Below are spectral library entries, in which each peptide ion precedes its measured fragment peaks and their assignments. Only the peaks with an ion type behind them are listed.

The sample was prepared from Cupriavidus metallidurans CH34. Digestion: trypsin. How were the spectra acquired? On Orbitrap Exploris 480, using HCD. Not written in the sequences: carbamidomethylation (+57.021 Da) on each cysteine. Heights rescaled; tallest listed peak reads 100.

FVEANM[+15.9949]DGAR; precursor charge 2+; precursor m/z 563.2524
120.081 [100.0%] = Imm-F
158.093 [2.6%] = y1-NH3
173.092 [2.7%] = int. EA-CO
175.119 [13.3%] = y1
183.078 [1.7%] = int. EA-H2O
186.088 [2.0%] = int. AN
201.087 [1.6%] = int. EA
201.124 [3.2%] = int. VE-CO
219.149 [88.6%] = a2
229.120 [4.0%] = int. VE
246.155 [1.6%] = y2
247.144 [22.3%] = b2
303.177 [28.1%] = y3
376.187 [4.4%] = b3
418.205 [5.5%] = y4
447.219 [1.6%] = b4
565.238 [3.8%] = y5
615.288 [10.2%] = y6-CH4SO
679.284 [7.3%] = y6
686.319 [20.1%] = y7-CH4SO
750.320 [16.8%] = y7
815.362 [58.7%] = y8-CH4SO
861.350 [4.2%] = y8-H2O
879.361 [33.5%] = y8
914.434 [4.9%] = y9-CH4SO
978.439 [3.0%] = y9
Confidence: very strong, 99%

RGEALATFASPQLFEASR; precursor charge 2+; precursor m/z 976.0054
157.108 [11.6%] = y1-H2O
158.092 [5.3%] = y1-NH3
175.119 [34.6%] = y1
226.119 [10.2%] = int. PQ
245.123 [5.2%] = y2-NH3
316.162 [8.9%] = y3-NH3
333.187 [25.8%] = y3
339.203 [6.6%] = int. PQL
343.172 [12.6%] = b3
397.183 [6.5%] = b4-NH3
510.269 [6.1%] = b5-NH3
598.331 [4.9%] = b6
609.294 [5.8%] = y5
615.318 [6.5%] = b12 2+
699.374 [5.5%] = b7
846.442 [5.1%] = b8
917.487 [12.1%] = b9
930.483 [6.0%] = y8-NH3
947.488 [11.3%] = y8
967.003 [23.1%] = p-H2O 2+
967.492 [100.0%] = p-NH3 2+
987.497 [4.8%] = b10-NH3
1004.511 [27.9%] = b10
1034.524 [8.2%] = y9
1105.561 [9.7%] = y10
1229.628 [9.2%] = b12
1252.642 [7.8%] = y11
1342.685 [7.6%] = b13
1353.672 [9.4%] = y12
1424.712 [12.3%] = y13
1590.817 [7.9%] = y15-H2O
1608.839 [12.2%] = y15
1618.823 [13.0%] = b15
1776.910 [6.1%] = b17
1794.889 [16.7%] = y17
Confidence: very strong, 99%